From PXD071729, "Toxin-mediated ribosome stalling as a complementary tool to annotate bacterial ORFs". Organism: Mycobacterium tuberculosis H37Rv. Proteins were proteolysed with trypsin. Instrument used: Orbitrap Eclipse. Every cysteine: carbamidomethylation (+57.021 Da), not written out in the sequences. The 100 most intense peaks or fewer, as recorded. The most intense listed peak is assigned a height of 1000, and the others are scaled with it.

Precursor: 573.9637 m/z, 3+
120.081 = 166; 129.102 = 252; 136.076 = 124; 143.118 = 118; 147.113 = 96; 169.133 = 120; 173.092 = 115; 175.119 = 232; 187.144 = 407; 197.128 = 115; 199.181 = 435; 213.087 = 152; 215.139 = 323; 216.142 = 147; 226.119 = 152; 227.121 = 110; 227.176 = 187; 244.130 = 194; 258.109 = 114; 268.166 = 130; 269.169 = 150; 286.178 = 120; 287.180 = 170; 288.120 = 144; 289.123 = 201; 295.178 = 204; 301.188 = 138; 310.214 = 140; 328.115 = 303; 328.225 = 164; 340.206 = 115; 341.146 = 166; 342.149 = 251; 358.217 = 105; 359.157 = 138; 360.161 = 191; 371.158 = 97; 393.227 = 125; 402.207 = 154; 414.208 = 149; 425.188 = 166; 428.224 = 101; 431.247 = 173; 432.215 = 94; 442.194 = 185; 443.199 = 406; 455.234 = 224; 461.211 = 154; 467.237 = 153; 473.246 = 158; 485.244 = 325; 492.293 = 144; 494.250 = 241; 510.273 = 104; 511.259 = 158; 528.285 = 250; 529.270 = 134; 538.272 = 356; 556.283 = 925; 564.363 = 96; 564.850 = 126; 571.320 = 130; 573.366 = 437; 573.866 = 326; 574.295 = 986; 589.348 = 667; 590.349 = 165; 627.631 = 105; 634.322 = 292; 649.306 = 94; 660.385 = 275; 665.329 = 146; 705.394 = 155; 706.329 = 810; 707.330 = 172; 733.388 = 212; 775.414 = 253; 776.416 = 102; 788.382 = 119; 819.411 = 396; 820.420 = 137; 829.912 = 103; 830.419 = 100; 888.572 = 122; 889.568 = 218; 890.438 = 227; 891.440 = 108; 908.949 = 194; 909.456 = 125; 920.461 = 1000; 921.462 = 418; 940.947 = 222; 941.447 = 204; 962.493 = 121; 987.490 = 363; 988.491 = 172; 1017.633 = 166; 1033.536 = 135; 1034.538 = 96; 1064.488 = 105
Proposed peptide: DKVAGYVPDDAPVAFR (almost certain, 99%)
Mods: none
Formula: C78H118N20O24
Intensity explained: 25%
Marked peaks: 120.081 is imm. F, 136.076 is imm. Y, 175.119 is y1, 226.119 is b2-H2O, 244.130 is b2, 268.166 is int APV, 295.178 is y5²⁺, 328.115 is int PDD, 393.227 is y3, 473.246 is b9²⁺, 485.244 is y9-H2O²⁺, 492.293 is y4, 494.250 is y9²⁺, 589.348 is y5, 590.349 is y5 M+1, 634.322 is b6, 660.385 is y6, 705.394 is a7, 733.388 is b7, 775.414 is y7, 776.416 is y7 M+1, 890.438 is y8, 891.440 is y8 M+1, 987.490 is y9, 988.491 is y9 M+1